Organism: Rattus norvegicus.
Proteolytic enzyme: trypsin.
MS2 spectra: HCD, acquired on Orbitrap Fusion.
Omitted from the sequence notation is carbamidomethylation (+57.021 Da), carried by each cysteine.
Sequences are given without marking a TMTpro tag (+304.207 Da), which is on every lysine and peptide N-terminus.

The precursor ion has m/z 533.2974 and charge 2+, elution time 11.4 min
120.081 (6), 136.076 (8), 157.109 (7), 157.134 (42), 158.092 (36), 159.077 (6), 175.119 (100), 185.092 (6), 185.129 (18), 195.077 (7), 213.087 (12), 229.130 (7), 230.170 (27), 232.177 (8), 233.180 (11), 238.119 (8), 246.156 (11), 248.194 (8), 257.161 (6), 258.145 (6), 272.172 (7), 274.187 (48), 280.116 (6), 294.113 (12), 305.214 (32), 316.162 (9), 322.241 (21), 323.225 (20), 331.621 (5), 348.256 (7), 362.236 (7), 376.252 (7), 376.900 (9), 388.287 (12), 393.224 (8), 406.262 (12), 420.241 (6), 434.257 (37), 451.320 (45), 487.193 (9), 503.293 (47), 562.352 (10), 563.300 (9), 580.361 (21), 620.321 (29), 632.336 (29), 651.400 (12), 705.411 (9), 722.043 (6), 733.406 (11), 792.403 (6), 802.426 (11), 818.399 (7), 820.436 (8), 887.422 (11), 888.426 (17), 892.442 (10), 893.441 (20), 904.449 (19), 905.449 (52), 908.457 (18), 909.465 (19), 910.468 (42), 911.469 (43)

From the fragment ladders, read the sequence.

The precursor has m/z 533.2974 and charge 2+, which gives a neutral mass of 1064.580 Da.

y series, read from the C-terminus, beginning at water plus a proton (19.018):
y1 175.119: +156.101 = R
y2 246.156: +71.037 = A
y 503.293: +257.137 = a gap consistent with R + T
y 632.336: +129.043 = E
Whole peptide (MH+) minus the last y ion: 433.25 = E with the terminal +304.21

From the N-terminus, the b series, with one proton (1.007) as its origin:
b1 434.257: +433.250 = E with the terminal +304.21
b2 563.300: +129.043 = E
b3 620.321: +57.021 = G
b4 733.406: +113.085 = L/I
b5 820.436: +87.030 = S
Remaining mass between the last b ion and MH+ - H2O: 227.14 = a gap consistent with A + R, or L/I + N, or Q + V

The peptide that matches is EEGLSAR, with a calculated mass of 1064.579 Da. The masses do not tell L from I, so that choice is not read from the ladders.

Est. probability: 99%
Marked peaks:
m/z 175.12: y1 +R
m/z 246.16: y2 +A
m/z 503.29: y5 +GLS
m/z 632.34: y6 +E
m/z 434.26: b1 +E
m/z 563.30: b2 +E
m/z 620.32: b3 +G
m/z 733.41: b4 +L
m/z 820.44: b5 +S
m/z 157.11: y1-H2O
m/z 158.09: y1-NH3
m/z 229.13: y2-NH3
m/z 316.16: y3-NH3
m/z 802.43: b5-H2O
m/z 406.26: a1
m/z 705.41: a4
m/z 258.15: GLS internal
m/z 305.21: cleaved tag